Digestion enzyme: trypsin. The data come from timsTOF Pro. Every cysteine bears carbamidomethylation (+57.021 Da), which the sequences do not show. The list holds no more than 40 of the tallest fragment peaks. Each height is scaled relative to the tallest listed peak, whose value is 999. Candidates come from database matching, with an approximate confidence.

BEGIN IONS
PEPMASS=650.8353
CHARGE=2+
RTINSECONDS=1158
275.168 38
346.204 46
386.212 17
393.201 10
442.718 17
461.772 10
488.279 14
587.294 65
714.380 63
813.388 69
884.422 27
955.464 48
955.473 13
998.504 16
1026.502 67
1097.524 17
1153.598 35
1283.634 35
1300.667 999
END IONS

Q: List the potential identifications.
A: FPARDPEAAAAGK (firm)

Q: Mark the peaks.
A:
ion	m/z
y_3	275.168
y_4	346.204
b_8^2+	442.718
y_6	488.279
b_5	587.294
y_8	714.380
b_7	813.388
b_8	884.422
b_9	955.464
a_10	998.504
b_10	1026.502
b_11	1097.524
y_12	1153.598
precursor	1300.667

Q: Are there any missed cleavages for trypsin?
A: 1 left uncut: after R4.

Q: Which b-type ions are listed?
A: b5, b7, b8, b9, b10 and b11.